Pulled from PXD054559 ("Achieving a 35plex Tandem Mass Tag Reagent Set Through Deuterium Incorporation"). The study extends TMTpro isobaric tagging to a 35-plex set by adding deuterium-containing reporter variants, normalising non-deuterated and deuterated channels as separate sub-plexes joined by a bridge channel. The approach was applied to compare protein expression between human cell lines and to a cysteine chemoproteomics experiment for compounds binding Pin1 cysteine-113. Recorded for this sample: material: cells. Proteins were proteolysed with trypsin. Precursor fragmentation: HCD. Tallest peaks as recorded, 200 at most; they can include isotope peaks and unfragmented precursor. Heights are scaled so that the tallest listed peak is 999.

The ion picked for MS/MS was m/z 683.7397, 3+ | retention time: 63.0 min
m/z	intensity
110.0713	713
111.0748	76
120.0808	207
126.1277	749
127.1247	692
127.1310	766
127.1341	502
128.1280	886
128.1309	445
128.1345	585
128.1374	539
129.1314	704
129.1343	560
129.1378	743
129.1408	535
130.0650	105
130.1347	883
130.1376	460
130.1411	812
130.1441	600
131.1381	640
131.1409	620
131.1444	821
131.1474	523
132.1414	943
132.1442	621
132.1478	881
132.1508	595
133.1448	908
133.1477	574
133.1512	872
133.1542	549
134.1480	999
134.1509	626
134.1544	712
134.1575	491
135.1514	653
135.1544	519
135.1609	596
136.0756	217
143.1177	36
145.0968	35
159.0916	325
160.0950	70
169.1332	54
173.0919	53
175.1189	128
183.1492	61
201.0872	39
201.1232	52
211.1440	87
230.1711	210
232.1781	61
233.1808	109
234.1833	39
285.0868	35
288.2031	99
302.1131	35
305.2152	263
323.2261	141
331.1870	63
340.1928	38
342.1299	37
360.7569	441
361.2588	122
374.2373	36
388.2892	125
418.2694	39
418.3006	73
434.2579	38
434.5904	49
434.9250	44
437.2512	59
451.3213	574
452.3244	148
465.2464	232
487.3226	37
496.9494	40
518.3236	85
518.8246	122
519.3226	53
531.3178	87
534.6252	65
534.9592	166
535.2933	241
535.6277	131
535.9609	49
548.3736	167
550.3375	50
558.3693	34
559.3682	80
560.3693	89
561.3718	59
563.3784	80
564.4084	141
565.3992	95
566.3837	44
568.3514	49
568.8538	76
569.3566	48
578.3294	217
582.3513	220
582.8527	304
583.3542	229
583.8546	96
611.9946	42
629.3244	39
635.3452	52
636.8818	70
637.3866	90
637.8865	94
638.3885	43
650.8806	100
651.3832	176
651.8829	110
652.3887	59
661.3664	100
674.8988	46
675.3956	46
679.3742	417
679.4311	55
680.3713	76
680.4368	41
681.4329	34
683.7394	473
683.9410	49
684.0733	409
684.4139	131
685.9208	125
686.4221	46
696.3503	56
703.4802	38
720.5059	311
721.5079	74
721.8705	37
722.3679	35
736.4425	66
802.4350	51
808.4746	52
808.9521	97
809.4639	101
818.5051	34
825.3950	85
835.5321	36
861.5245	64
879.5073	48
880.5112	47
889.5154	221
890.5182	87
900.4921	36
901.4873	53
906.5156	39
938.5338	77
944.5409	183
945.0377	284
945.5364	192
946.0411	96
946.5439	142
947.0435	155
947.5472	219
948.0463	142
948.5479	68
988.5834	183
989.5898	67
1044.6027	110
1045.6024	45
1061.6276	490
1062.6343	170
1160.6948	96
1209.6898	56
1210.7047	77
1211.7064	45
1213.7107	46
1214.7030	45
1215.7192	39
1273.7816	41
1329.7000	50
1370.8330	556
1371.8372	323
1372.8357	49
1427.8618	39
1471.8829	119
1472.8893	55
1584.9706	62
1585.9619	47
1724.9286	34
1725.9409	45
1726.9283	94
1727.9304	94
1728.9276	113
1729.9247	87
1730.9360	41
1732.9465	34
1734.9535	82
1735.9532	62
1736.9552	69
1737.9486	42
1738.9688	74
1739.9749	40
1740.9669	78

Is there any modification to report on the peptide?
Yes. Modification entry: a TMTpro tag on the N-terminus, carbamidomethylation on C1 and a TMTpro tag on K12.

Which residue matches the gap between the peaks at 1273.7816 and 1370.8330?
With a residue mass of 97.0528, proline (P) matches the gap of 97.0514.

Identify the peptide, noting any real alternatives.
[TMTpro]-C[Carbamidomethyl]LTPLVPEDLRK[TMTpro] (confidence 0.99)

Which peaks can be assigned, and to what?
134.15	tag reporter
132.14	tag reporter
133.14	tag reporter
128.13	tag reporter
130.13	tag reporter
132.15	tag reporter
133.15	tag reporter
131.14	tag reporter
130.14	tag reporter
127.13	tag reporter
126.13	tag reporter
129.14	tag reporter
134.15	tag reporter
129.13	tag reporter
127.12	tag reporter
135.15	tag reporter
131.14	tag reporter
134.15	tag reporter
132.14	tag reporter
131.14	tag reporter
130.14	tag reporter
135.16	tag reporter
132.15	tag reporter
128.13	tag reporter
133.15	tag reporter
451.32	y1
129.13	tag reporter
1370.83	y9
133.15	tag reporter
128.14	tag reporter
129.14	tag reporter
131.15	tag reporter
135.15	tag reporter
127.13	tag reporter
134.16	tag reporter
1061.63	y6
683.74	prec^3
130.14	tag reporter
128.13	tag reporter
360.76	y3^2
679.37	b3
684.07	prec^3 M+1
1371.84	y9 M+1
720.51	y3
305.22	cleaved tag
465.25	b1
889.52	b5
947.55	y5-NH3
578.33	b2
988.58	b6
651.38	a3
1062.63	y6 M+1
452.32	y1 M+1
684.41	prec^3 M+2
685.92	y9^2
361.26	y3^2 M+1
1471.88	y10
1044.60	y6-NH3
661.37	b3-H2O
1160.69	y7
531.32	y6^2
890.52	b5 M+1
211.14	int PL
680.37	b3 M+1
721.51	y3 M+1
948.55	y5-NH3 M+1
989.59	b6 M+1
736.44	y10^2
861.52	a5
1584.97	y11
183.15	int PL-CO
437.25	a1
652.39	a3 M+1
1472.89	y10 M+1
550.34	a2
1329.70	b9
1372.84	y9 M+2
1585.96	y11 M+1
686.42	y9^2 M+1
1045.60	y6-NH3 M+1
1273.78	y8
418.27	y4^2
703.48	y3-NH3
342.13	int PED
835.53	y4
818.51	y4-NH3

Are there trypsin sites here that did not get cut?
1, namely after R11.

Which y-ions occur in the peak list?
y1, y3, y4, y6, y7, y8, y9, y10 and y11.

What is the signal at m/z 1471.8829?
The identity of the m/z 1471.8829 peak is y10: the last 10 residues (TPLVPEDLRK), charge 1+.

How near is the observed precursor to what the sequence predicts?
The m/z calculates to 683.7389, so the error is +1.1 ppm.